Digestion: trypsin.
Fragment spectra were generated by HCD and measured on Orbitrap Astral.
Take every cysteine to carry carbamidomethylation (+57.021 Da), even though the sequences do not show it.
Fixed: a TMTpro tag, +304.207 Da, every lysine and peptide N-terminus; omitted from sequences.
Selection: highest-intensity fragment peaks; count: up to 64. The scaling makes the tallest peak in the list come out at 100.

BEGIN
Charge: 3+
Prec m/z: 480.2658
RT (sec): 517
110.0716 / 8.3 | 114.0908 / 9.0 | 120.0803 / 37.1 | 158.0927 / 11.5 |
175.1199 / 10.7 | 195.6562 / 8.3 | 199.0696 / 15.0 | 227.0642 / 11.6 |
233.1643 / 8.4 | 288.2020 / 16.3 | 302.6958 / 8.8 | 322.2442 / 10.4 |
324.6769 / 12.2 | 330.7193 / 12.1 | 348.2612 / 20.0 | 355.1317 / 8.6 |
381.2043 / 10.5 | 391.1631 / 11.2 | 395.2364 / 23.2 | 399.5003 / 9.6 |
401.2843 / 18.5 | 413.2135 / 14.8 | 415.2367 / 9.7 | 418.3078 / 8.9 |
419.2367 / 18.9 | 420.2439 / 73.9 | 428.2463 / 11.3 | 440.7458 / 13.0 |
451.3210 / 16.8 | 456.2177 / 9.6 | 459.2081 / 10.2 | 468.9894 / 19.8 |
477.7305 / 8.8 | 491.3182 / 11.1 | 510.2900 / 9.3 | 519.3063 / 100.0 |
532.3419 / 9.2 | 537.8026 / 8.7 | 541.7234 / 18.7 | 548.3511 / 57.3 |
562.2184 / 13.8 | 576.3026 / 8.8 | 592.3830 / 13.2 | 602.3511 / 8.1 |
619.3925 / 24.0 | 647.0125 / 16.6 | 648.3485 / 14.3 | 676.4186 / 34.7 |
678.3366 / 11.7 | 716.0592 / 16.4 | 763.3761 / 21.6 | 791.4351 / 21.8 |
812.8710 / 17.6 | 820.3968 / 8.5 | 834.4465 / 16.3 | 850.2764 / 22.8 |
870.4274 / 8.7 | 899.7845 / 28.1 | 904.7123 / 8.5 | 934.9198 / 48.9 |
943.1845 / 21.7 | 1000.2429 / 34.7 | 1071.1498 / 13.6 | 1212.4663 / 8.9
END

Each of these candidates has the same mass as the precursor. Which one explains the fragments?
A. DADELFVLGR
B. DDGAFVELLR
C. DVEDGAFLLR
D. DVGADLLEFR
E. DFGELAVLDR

Answer: C

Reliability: 0.99
What each peak is: 519.3063 (b2), 420.2439 (b1), 548.3511 (y4), 120.0803 (imm(F)), 676.4186 (y6), 619.3925 (y5), 791.4351 (y7), 763.3761 (b4), 401.2843 (y3), 288.2020 (y2), 648.3485 (b3), 158.0927 (y1-NH3), 491.3182 (a2), 175.1199 (y1), 820.3968 (b5)